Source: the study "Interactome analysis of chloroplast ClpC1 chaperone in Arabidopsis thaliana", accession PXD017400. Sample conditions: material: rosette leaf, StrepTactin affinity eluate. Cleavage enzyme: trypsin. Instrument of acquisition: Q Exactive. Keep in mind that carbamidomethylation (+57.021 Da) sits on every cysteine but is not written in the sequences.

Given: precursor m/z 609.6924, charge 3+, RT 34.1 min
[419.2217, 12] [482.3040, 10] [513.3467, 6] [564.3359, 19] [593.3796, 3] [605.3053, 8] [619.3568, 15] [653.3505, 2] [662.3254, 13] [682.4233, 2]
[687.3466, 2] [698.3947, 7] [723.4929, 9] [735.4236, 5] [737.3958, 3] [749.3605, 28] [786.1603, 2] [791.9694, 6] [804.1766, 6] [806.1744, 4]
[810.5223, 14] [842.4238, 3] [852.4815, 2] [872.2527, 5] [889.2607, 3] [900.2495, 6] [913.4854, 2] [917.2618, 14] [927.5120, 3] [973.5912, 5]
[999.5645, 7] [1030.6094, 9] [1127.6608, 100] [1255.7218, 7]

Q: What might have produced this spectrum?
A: MIITLQPGYSIPPLRK
Chance of being right: 99%
Also possible: n/a

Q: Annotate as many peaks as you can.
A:
m/z 513.35: y4
m/z 564.34: y10²⁺
m/z 593.38: y5-NH3
m/z 619.36: y11-H2O²⁺
m/z 723.49: y6
m/z 735.42: y13²⁺
m/z 791.97: y14²⁺
m/z 810.52: y7
m/z 973.59: y8
m/z 1030.61: y9
m/z 1127.66: y10
m/z 1255.72: y11

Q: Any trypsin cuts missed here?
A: Missed cleavages: 1; C-terminal to R15.

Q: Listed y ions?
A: y4, y6, y7, y8, y9, y10, y11, y13 and y14.

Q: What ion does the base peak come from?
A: That's y10 at m/z 1127.6608, in other words the last 10 residues (PGYSIPPLRK), charge 1+.